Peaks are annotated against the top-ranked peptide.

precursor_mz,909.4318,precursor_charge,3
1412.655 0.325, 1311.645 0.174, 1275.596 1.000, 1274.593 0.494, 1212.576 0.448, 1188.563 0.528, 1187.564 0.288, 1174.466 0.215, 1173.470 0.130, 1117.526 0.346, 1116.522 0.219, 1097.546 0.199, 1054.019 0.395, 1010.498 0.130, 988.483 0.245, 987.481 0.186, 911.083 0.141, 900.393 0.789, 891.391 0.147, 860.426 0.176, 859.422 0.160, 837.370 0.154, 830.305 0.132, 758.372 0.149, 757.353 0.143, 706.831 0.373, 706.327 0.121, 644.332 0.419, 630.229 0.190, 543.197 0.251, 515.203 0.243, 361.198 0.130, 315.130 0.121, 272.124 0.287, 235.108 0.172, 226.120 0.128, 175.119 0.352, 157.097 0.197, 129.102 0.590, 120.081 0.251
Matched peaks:
1097.546	y10
1212.576	y11
1311.645	y12
1054.019	y19(2+)
157.097	b2
272.124	b3
1188.563	b22-18(2+)
129.102	a2
120.081	imm(F)
Top candidate: GVDFSNPQEAEQLVN(deam)SFVDKTSEGK (confidence 90%)
Modifications: deamidation on N15
Chemical formula: C117H180N30O45
Calculated monoisotopic mass: 2725.2719 Da
Explained intensity: 28%
Species: Dicentrarchus labrax
Order not shown by the fragments: G1-V2, F4-N6, P7-L13, S16-K25

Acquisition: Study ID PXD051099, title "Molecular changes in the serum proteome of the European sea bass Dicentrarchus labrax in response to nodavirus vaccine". This one is from Dicentrarchus labrax. The sample: material: blood serum. Enzyme used for proteolysis: trypsin. These spectra were measured on Orbitrap Exploris 480.